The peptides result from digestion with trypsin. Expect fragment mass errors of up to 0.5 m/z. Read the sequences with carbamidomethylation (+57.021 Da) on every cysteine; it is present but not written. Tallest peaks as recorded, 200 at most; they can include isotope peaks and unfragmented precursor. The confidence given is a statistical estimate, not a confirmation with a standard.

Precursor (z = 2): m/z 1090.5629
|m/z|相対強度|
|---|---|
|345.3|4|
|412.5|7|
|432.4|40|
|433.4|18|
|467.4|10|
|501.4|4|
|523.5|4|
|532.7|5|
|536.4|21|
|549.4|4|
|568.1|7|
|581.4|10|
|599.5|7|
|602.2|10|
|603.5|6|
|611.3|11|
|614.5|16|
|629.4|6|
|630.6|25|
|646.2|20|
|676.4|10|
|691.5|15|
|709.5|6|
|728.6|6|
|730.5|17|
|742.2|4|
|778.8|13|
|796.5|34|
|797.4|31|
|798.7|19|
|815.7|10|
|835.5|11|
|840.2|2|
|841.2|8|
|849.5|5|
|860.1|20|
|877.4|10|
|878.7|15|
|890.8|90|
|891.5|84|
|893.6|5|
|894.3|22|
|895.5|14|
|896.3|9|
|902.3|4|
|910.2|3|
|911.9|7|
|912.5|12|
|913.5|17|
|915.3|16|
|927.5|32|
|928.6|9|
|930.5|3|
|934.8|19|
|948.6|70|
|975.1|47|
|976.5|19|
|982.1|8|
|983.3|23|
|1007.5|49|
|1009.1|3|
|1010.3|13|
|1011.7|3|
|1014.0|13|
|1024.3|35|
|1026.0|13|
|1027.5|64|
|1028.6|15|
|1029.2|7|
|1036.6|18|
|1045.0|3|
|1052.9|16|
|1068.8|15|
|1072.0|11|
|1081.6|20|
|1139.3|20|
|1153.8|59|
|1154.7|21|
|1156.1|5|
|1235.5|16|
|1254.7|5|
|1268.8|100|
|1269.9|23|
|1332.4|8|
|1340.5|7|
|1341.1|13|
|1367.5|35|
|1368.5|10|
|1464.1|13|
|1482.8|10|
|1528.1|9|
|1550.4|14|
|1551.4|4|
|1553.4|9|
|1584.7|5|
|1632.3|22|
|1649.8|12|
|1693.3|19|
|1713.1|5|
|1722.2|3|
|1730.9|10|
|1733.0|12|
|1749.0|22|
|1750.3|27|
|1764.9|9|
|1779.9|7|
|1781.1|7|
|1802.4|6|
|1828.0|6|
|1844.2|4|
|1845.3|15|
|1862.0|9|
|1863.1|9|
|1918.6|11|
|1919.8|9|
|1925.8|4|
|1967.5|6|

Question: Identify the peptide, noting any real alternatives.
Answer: TIADPNSNVDPESPIVVIGDK
Estimated confidence: confident

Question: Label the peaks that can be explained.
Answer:
1268.8,y(12)
890.8,y(17)++
1027.5,b(10)
1153.8,y(11)
432.4,y(4)
1367.5,y(13)
796.5,b(8)-NH3
927.5,y(9)
630.6,y(6)
1269.9,y(12) 13C
1749.0,b(17)
894.3,b(9)-H2O
1154.7,y(11) 13C
1081.6,parent-H2O++
1235.5,b(12)-H2O
1028.6,b(10) 13C
1649.8,b(16)
912.5,b(9)
1368.5,y(13) 13C
1730.9,b(17)-H2O
928.6,y(9) 13C
1863.1,b(18) 13C
1862.0,b(18)
1779.9,y(17)
1781.1,y(17) 13C
1844.2,b(18)-H2O

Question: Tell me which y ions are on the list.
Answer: y4, y6, y9, y11, y12, y13 and y17.

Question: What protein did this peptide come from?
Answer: ATP synthase subunit gamma, mitochondrial (M408DRAFT_331856, A0A0C2X4S4), residues 117 to 137.

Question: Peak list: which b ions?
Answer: b9, b10, b16, b17 and b18.

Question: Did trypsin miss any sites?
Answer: No missed sites.